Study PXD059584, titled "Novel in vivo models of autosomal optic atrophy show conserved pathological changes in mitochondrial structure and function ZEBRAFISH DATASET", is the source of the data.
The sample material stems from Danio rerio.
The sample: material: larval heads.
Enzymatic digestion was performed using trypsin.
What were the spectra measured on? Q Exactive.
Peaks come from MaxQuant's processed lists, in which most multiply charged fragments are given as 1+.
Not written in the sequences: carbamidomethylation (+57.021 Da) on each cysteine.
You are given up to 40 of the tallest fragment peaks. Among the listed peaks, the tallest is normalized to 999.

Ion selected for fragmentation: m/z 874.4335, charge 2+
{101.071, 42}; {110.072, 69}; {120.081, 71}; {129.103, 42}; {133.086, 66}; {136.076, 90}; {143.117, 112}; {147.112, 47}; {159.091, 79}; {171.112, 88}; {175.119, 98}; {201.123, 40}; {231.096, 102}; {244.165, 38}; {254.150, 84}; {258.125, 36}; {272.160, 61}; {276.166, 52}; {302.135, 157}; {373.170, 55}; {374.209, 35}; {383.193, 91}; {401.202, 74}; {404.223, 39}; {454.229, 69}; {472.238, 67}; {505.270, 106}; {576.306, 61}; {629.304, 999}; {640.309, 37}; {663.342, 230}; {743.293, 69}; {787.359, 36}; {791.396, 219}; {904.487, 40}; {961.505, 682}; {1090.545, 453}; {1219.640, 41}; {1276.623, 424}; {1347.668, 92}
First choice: AVTEAWEGLQSATQTR
Certainty: 99%
Modifications: none
Share of listed intensity explained: 70%
Backbone bonds with an ion: 14 of 15
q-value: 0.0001
Organism: Danio rerio
Measured neutral mass: 1746.852 Da
Ions assigned:
y9 961.505
y10 1090.545
y11 1276.623
y6 663.342
y7 791.396
internal TEA 302.135
a2 143.117
y4 505.270
internal TE 231.096
y1 175.119
y12 1347.668
b4-H2O 383.193
b2 171.112
b3-H2O 254.150
Imm-W 159.091
b4 401.202
b5-H2O 454.229
b5 472.238
y5 576.306
b3 272.160
y2 276.166
Imm-Q 101.071
internal VT 201.123
y8 904.487
y3 404.223
a3 244.165
b6-H2O 640.309
b7 787.359
internal AW 258.125